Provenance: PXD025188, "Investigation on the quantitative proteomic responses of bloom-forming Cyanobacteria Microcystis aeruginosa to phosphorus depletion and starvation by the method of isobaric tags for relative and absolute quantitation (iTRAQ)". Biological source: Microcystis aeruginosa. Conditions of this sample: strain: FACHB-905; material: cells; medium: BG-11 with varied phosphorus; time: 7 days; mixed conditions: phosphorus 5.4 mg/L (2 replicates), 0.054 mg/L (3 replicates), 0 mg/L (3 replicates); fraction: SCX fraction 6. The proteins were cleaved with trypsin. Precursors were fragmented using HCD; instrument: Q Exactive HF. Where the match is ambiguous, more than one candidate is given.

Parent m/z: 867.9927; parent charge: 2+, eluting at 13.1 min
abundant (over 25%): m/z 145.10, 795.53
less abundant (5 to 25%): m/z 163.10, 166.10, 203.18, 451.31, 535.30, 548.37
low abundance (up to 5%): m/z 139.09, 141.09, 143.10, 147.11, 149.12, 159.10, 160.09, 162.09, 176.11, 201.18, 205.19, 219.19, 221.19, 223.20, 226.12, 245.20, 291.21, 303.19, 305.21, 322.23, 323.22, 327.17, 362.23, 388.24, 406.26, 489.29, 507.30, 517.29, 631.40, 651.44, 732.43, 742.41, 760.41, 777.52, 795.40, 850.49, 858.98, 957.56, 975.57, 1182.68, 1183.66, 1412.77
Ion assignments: 451.31: y1; 548.37: y2; 975.57: y6; 406.26: b1; 535.30: b2; 760.41: b4; 631.40: y3-18; 957.56: y6-18; 1182.68: y8-18; 1183.66: y8-17; 517.29: b2-18; 507.30: a2; 858.98: p-18^2; 305.21: tag ion
Hits:
1. (+304.21)-TEPQPTQTPK(+304.21) | confident
Modifications: an iTRAQ 8-plex tag on the N-terminus and an iTRAQ 8-plex tag on K10 | Theoretical neutral mass: 1733.9773 Da | Intensity explained: 18% | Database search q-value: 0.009 | Source protein: CAB/ELIP/HLIP-related protein (MAE_22040, B0JG21) | Protein's organism: Microcystis aeruginosa